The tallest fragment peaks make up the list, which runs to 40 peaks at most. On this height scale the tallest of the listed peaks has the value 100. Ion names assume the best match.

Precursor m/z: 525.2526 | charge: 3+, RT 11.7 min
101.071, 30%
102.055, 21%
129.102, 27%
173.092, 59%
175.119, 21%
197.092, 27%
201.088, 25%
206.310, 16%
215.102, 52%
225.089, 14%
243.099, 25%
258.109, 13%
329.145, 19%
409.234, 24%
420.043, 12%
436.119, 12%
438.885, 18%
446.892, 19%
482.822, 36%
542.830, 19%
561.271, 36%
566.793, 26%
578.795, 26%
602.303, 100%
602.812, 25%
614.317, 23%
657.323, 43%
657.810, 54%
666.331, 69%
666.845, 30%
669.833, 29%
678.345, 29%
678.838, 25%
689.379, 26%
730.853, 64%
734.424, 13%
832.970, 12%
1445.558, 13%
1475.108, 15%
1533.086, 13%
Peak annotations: 175.119: y1 +R, 561.271: y5, 409.234: y7^2 +KK, 566.793: y10^2 +EAD, 602.303: y11^2 +A, 666.331: y12^2 +Q, 730.853: y13^2 +E, 243.099: b2 +(ac)-AE, 657.323: y12-H2O^2, 657.810: y12-NH3^2, 225.089: b2-H2O, 215.102: a2, 173.092: int. AE-CO, 201.088: int. AE, 258.109: int. EQ, 329.145: int. EQA, 101.071: Imm-Q, 102.055: Imm-E
Best candidate: (ac)-AEQAEADKKAAEDR
Posterior probability: 0.99
Next best: nothing close
PTMs: acetylation on the N-terminus | Theoretical neutral mass: 1572.7380 Da | Mass error: -1.3 ppm | Intensity explained: 60% | Taxon: Homo sapiens | Observed mass: 1572.736 Da | Residues the ladder does not order: E5-D7, A10-D13

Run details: Sample species: Homo sapiens. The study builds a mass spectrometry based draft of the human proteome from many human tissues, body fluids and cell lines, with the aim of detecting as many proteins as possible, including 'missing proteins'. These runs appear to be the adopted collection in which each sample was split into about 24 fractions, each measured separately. Proteolysis: trypsin. Fragmentation by HCD.